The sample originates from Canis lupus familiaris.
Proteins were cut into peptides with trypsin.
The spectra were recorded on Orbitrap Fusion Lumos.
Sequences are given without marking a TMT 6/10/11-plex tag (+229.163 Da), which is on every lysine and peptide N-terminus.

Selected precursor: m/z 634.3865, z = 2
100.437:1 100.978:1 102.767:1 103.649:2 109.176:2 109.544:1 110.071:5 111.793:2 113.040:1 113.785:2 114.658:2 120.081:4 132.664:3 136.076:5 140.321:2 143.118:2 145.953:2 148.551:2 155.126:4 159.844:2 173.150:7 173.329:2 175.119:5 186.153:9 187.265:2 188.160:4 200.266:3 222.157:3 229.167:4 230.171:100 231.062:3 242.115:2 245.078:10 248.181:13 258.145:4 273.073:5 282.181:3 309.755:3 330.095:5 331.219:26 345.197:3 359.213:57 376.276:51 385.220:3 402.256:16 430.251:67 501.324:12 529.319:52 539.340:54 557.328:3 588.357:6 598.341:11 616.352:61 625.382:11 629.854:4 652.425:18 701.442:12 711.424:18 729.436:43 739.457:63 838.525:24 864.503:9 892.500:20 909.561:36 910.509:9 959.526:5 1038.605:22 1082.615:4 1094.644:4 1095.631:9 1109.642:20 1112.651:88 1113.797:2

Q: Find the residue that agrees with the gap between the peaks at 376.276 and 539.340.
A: Observed difference: 163.064. Matching residue: tyrosine (Y). Residue mass: 163.063.

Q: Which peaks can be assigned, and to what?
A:
- y1 +K, 376.276
- y2 +Y, 539.340
- y3 +L, 652.425
- y4 +S, 739.457
- y5 +V, 838.525
- y6 +A, 909.561
- b1 +E, 359.213
- b2 +A, 430.251
- b3 +V, 529.319
- b4 +S, 616.352
- b5 +L, 729.436
- b6 +Y, 892.500
- b4-H2O, 598.341
- b5-H2O, 711.424
- a1, 331.219
- a2, 402.256
- a3, 501.324
- a4, 588.357
- a5, 701.442
- a6, 864.503
- parent-H2O++, 625.382
- internal AVS, 258.145
- immonium Y, 136.076
- whole tag, 230.171

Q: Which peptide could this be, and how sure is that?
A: EAVSLYK 0.99